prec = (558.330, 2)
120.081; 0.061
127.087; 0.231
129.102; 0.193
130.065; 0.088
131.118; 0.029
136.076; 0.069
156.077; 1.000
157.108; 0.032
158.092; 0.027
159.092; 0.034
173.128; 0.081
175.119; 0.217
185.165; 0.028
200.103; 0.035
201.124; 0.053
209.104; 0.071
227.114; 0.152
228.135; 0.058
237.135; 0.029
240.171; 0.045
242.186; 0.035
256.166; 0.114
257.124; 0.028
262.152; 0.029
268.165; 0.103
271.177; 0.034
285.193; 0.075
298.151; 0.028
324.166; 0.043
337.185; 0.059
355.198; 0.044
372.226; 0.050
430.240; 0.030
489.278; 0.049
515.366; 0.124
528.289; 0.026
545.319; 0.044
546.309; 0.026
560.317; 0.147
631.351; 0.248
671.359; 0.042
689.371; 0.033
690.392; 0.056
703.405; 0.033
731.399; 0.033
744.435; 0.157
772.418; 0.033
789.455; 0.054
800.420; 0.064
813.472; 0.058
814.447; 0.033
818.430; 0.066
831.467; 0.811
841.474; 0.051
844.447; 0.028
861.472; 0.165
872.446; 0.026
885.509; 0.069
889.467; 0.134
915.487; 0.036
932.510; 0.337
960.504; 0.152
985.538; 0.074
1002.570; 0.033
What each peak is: y1+ (175.12), y2+ (262.15), y4+ (489.28), y5+ (560.32), y6+ (631.35), y7+ (744.44), y8+ (831.47), y9+ (1002.57), b2+ (285.19), b3+ (372.23), y1-H2O+ (157.11), y1-NH3+ (158.09), y8-NH3+ (814.45), y9-NH3+ (985.54), b2-NH3+ (268.17), b3-NH3+ (355.20), internal-LAA (256.17), internal-AAN (257.12)
Best match: IK[Carbamyl]SLAANISR (confidence 0.90)
Mods: carbamylation on K2
Chemical formula: C47H86N16O15
Calculated monoisotopic mass: 1114.6459 Da
Backbone bonds with an ion: 8 of 9
Protein match: SAM-dependent MTase RsmB/NOP-type domain-containing protein (PTSG_03014, F2U406)
Protein positions: 446-455
Species: Salpingoeca rosetta
Order taken from the database: N7-I8

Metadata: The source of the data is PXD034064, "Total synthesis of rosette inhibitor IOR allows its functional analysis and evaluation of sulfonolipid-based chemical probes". Protease used: trypsin.